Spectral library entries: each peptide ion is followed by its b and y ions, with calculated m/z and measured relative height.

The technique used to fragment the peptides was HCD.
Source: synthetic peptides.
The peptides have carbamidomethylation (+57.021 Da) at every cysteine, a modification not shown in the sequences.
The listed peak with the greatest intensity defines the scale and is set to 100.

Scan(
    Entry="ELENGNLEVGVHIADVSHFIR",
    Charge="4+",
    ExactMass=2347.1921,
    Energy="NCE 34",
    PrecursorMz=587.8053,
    mass=[175.119, 243.134, 286.669, 288.203, 330.185, 379.719, 398.884, 435.271, 450.914, 472.751, 483.937, 529.293, 564.646, 572.330, 597.823, 647.357, 659.362, 675.867, 725.402, 758.431, 789.923, 846.465, 873.458, 903.487, 931.997, 944.495, 1057.579, 1194.638, 1350.728],
    intensity=[45, 41, 9, 13, 10, 15, 16, 23, 9, 12, 14, 6, 5, 12, 67, 7, 25, 57, 74, 34, 43, 28, 31, 6, 9, 100, 53, 27, 6],
    ion=["y1", "b2", "y4^2+", "y2", "y5^2+", "y6^2+", "y10^3+", "y3", "y12^3+", "y8^2+", "y13^3+", "y9^2+", "y15^3+", "y4", "y10^2+", "y11^2+", "y5", "y12^2+", "y13^2+", "y6", "y14^2+", "y15^2+", "y7", "y16^2+", "y17^2+", "y8", "y9", "y10", "y12"]
)

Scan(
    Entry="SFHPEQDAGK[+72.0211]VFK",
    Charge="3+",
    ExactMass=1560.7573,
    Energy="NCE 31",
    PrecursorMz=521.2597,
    mass=[147.113, 197.128, 294.181, 297.186, 299.635, 325.697, 361.216, 363.664, 372.167, 393.250, 421.177, 469.219, 585.265, 593.366, 595.806, 598.262, 650.387, 664.336, 708.333, 721.424, 726.321, 836.451, 841.348, 912.385, 964.510, 969.406, 1093.552, 1169.522, 1268.591],
    intensity=[49, 7, 59, 2, 8, 7, 7, 12, 65, 37, 14, 2, 4, 16, 1, 29, 100, 2, 1, 24, 19, 30, 41, 1, 5, 7, 1, 1, 1],
    ion=["y1", "y3^2+", "y2", "y4^2+", "b5^2+", "y5^2+", "y6^2+", "b6^2+", "b3", "y3", "b7^2+", "b4", "b10^2+", "y4", "y10^2+", "b5", "y5", "y11^2+", "b12^2+", "y6", "b6", "y7", "b7", "b8", "y8", "b9", "y9", "b10", "b11"]
)

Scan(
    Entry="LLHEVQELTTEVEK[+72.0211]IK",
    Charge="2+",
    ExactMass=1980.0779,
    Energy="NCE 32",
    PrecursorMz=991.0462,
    mass=[147.113, 227.175, 260.197, 364.234, 460.313, 481.769, 493.277, 532.293, 589.356, 592.345, 647.338, 688.424, 695.377, 696.872, 720.404, 809.433, 817.467, 849.446, 877.962, 918.514, 934.504, 962.531, 1019.562, 1063.578, 1132.646, 1164.626, 1261.689, 1293.668, 1389.747, 1392.737, 1488.816, 1521.780, 1617.858, 1721.896, 1754.917],
    intensity=[26, 2, 23, 100, 36, 2, 86, 1, 19, 50, 1, 19, 1, 1, 17, 2, 10, 24, 59, 21, 8, 15, 31, 6, 20, 3, 26, 3, 34, 7, 35, 6, 19, 2, 1],
    ion=["y1", "b2", "y2", "b3", "y3", "b8^2+", "b4", "b9^2+", "y4", "b5", "b11^2+", "y5", "y11^2+", "b12^2+", "b6", "y13^2+", "y6", "b7", "y14^2+", "y7", "y15^2+", "b8", "y8", "b9", "y9", "b10", "y10", "b11", "y11", "b12", "y12", "b13", "y13", "b14", "y14"]
)

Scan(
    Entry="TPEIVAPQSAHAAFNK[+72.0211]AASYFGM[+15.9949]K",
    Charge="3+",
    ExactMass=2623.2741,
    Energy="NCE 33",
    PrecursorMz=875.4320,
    mass=[147.113, 199.108, 294.148, 328.150, 351.170, 441.234, 498.238, 540.303, 661.301, 748.333, 819.371, 890.408, 1007.478, 1042.997, 1149.073, 1204.567, 1422.672, 1493.709],
    intensity=[24, 79, 10, 100, 22, 50, 13, 21, 9, 13, 16, 15, 55, 34, 18, 12, 14, 12],
    ion=["y1", "b2", "y2", "b3", "y3", "b4", "y4", "b5", "y5", "y6", "y7", "y8", "y18^2+", "y19^2+", "y21^2+", "y10", "y12", "y13"]
)

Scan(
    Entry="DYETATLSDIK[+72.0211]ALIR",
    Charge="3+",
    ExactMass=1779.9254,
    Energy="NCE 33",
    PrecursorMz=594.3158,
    mass=[175.119, 236.666, 279.098, 288.203, 336.724, 393.266, 401.287, 408.140, 450.779, 472.324, 494.295, 509.188, 550.837, 580.225, 672.440, 681.273, 785.524, 794.357, 881.389, 900.551, 987.583, 996.416, 1100.667, 1109.500, 1201.715, 1272.752],
    intensity=[24, 1, 25, 23, 9, 6, 25, 11, 1, 80, 1, 7, 1, 5, 100, 8, 27, 2, 1, 28, 55, 1, 13, 1, 6, 2],
    ion=["y1", "y4^2+", "b2", "y2", "y5^2+", "y6^2+", "y3", "b3", "y7^2+", "y4", "y8^2+", "b4", "y9^2+", "b5", "y5", "b6", "y6", "b7", "b8", "y7", "y8", "b9", "y9", "b10", "y10", "y11"]
)

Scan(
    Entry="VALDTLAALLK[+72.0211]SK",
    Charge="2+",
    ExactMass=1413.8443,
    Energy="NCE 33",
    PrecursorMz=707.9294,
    mass=[147.113, 171.113, 234.145, 284.197, 399.224, 434.261, 500.271, 547.345, 660.429, 731.466, 802.503, 915.587, 1016.635, 1131.662, 1244.746],
    intensity=[21, 68, 19, 9, 14, 50, 13, 33, 34, 51, 100, 35, 35, 40, 18],
    ion=["y1", "b2", "y2", "b3", "b4", "y3", "b5", "y4", "y5", "y6", "y7", "y8", "y9", "y10", "y11"]
)

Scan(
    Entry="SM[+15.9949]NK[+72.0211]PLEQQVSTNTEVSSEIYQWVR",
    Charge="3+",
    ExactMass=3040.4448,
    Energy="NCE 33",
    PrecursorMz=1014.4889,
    mass=[175.119, 235.075, 274.187, 349.118, 460.267, 549.234, 572.769, 588.325, 646.286, 751.389, 759.371, 864.473, 888.409, 888.413, 993.515, 1016.472, 1080.547, 1144.530, 1167.579, 1227.571, 1243.599, 1266.648, 1395.690, 1496.738, 1545.721, 1610.781, 1711.829, 1798.861],
    intensity=[40, 25, 14, 16, 29, 74, 7, 26, 4, 47, 15, 34, 19, 19, 18, 12, 43, 10, 100, 3, 16, 54, 22, 13, 10, 8, 7, 10],
    ion=["y1", "b2", "y2", "b3", "y3", "b4", "b9^2+", "y4", "b5", "y5", "b6", "y6", "b15^2+", "b7", "y7", "b8", "y8", "b9", "y9", "b21^2+", "b10", "y10", "y11", "y12", "b13", "y13", "y14", "y15"]
)

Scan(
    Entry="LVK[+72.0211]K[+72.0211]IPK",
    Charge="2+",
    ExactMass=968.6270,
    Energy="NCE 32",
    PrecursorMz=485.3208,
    mass=[147.113, 213.160, 244.166, 357.250, 379.245, 413.276, 428.779, 557.366, 613.392, 726.476, 757.482, 856.550],
    intensity=[31, 23, 71, 14, 13, 19, 22, 24, 18, 5, 100, 22],
    ion=["y1", "b2", "y2", "y3", "y5^2+", "b3", "y6^2+", "y4", "b4", "b5", "y5", "y6"]
)